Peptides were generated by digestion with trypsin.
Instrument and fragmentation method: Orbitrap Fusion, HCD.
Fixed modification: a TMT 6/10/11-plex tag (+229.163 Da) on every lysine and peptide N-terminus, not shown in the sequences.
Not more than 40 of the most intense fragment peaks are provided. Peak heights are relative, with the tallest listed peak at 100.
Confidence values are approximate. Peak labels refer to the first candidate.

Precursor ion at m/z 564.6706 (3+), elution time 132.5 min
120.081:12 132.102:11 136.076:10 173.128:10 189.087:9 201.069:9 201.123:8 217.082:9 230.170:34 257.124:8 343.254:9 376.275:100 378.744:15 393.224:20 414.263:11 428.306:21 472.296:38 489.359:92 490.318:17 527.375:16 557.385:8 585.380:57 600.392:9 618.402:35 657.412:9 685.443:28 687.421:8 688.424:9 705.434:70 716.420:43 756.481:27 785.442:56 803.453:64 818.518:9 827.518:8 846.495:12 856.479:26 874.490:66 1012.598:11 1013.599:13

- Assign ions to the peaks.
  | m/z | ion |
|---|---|
| 376.275 | y1 +K |
| 489.359 | y2 +L |
| 618.402 | y3 +E |
| 705.434 | y4 +S |
| 818.518 | y5 +L |
| 343.254 | b1 +L |
| 472.296 | b2 +E |
| 585.380 | b3 +L |
| 716.420 | b4 +M |
| 803.453 | b5 +S |
| 874.490 | b6 +A |
| 600.392 | y3-H2O |
| 687.421 | y4-H2O |
| 785.442 | b5-H2O |
| 856.479 | b6-H2O |
| 557.385 | a3 |
| 688.424 | a4 |
| 846.495 | a6 |
| 173.128 | internal LS-CO |
| 189.087 | internal SE-CO |
| 201.123 | internal LS |
| 217.082 | internal SE |
| 230.170 | tag ion |

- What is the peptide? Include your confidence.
  1. LELMSALSELK	99%

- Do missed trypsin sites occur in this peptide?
  There are none.

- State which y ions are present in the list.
  y1, y2, y3, y4 and y5.

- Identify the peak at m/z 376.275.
  The ion observed at m/z 376.275 is y1. It represents the last residue (K), charge 1+.